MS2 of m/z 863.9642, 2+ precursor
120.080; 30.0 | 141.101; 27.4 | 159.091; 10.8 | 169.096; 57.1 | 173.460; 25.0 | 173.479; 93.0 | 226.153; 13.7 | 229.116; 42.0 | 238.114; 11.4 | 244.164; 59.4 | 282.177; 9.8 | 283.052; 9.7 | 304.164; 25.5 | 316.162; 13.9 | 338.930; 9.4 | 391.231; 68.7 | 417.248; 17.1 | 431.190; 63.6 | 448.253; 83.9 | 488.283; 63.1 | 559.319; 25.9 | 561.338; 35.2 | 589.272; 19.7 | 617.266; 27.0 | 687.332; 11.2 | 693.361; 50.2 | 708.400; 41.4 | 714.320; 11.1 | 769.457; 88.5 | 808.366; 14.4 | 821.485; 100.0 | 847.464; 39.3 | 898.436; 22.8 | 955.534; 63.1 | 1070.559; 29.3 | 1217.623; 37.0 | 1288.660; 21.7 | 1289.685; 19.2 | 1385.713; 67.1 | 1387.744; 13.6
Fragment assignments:
y2 +PK: 244.164
y3 +F: 391.231
y4 +P: 488.283
y5 +A: 559.319
y7 +PI: 769.457
y8 +W: 955.534
y9 +D: 1070.559
y10 +F: 1217.623
y11 +A: 1288.660
y12 +P: 1385.713
y12^2: 693.361
b2 +LD: 229.116
y2-18: 226.153
int. PA-28: 141.101
int. PA: 169.096
int. IPA: 282.177
int. PAF: 316.162
int. PAFD: 431.190
int. PAFDW: 617.266
int. PAFDWP: 714.320
imm(F): 120.080
imm(W): 159.091
Assignment: LDIPAFDWPIAPFPK - 99%
Chemical formula: C87H123N17O20
Precursor mass error: +0.5 ppm
Neutral mass: 1725.914 Da
Stretches of unproven order: L1-D2, P9-I10, P14-K15

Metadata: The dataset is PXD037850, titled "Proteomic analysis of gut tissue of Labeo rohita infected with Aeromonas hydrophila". The sample was sourced from Labeo rohita. The sample: material: intestine tissue; treatment: vehicle (PBS injection); time: 48 hours post infection. Protein digestion was performed with trypsin. Fragmentation was carried out by HCD, with Orbitrap Fusion as the instrument.